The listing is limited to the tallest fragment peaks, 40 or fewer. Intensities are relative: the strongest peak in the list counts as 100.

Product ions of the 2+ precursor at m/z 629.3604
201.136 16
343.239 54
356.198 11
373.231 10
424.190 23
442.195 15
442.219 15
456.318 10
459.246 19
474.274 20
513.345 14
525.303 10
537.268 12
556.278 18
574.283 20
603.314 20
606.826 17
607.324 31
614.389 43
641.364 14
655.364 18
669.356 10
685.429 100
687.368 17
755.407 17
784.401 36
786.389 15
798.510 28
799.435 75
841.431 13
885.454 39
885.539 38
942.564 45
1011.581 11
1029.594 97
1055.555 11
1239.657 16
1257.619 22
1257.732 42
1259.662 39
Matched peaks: 343.239: y3, 456.318: y4, 513.345: y5, 614.389: y6, 685.429: y7, 798.510: y8, 885.539: y9, 942.564: y10, 1029.594: y11, 1011.581: y11-H2O, 442.195: b5-H2O
Rank 1: EVSGSLATGIPVK
Estimated confidence: very strong
Modified residues: none
Elemental formula: C55H96N14O19
Calculated mass: 1256.6976 Da
Precursor mass error: +6.9 ppm
Explained intensity: 42%
Bonds covered: 9 of 12
Residues the ladder does not order: E1-V2, P11-K13

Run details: Peptides were generated by digestion with trypsin.